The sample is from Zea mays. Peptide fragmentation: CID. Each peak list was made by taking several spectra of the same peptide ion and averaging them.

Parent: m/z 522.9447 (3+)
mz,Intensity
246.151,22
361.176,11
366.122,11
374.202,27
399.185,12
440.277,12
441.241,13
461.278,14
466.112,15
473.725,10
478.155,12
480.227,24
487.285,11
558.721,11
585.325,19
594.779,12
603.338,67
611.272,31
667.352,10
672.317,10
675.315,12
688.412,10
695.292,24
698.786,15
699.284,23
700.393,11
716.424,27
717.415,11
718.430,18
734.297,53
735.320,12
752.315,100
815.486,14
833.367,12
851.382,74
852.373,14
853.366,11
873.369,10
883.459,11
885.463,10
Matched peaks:
374.202: PIY internal
440.277: b4
473.725: y9-H2O 2+
478.155: TDC[Carbamidomethyl]T internal
487.285: b9 2+
585.325: b5-H2O
603.338: b5
695.292: y6
716.424: b6
717.415: b6 13C
734.297: y7-H2O
752.315: y7
815.486: b7
833.367: y8-H2O
851.382: y8
852.373: y8 13C
853.366: y8 13C2
Leading candidate: KTPIYIVGTDC[Carbamidomethyl]TAK (confidence 90%)
Chemical formula: C69H115N17O22S; Bond coverage: 6 of 13; Order not fixed by the main ion series: K1-I4, D10-K14